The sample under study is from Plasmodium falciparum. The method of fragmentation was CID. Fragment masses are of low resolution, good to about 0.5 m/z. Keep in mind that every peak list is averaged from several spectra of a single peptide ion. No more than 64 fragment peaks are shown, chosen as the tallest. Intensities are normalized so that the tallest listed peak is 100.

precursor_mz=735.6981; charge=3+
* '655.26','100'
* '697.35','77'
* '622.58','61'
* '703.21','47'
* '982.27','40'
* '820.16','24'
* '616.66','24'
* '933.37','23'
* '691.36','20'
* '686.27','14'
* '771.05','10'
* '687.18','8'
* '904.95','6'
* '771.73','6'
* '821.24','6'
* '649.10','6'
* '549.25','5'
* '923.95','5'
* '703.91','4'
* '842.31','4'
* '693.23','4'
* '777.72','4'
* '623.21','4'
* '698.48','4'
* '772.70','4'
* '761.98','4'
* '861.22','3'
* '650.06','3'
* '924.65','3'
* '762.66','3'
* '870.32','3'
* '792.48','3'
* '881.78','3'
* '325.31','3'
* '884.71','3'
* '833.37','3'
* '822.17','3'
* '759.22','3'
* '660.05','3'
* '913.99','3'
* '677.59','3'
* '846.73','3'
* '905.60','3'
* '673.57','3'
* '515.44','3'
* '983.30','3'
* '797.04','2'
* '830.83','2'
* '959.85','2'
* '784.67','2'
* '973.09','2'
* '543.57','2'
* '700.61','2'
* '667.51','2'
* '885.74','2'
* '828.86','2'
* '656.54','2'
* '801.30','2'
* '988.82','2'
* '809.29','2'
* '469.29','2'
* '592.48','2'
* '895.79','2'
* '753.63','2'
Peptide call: EIPNIPKDDISS[+79.9663]DADVIKR (75%) / EIPNIPKDDIS[+79.9663]SDADVIKR (20%)
Localization is not certain.
Ion assignments (best match): {"y4": 515.44, "y16-H2O+++": 616.66, "y17-H3PO4+++ or y16+++": 622.58, "y17+++": 655.26, "b12-H2O++": 686.27, "precursor-H3PO4+++": 703.21, "b13-H3PO4++": 703.91, "y14-H3PO4++": 771.05, "b7": 792.48, "b15-H3PO4++": 797.04, "y14++": 820.16, "y16++ or y17-H3PO4++": 933.37, "y17++": 982.27}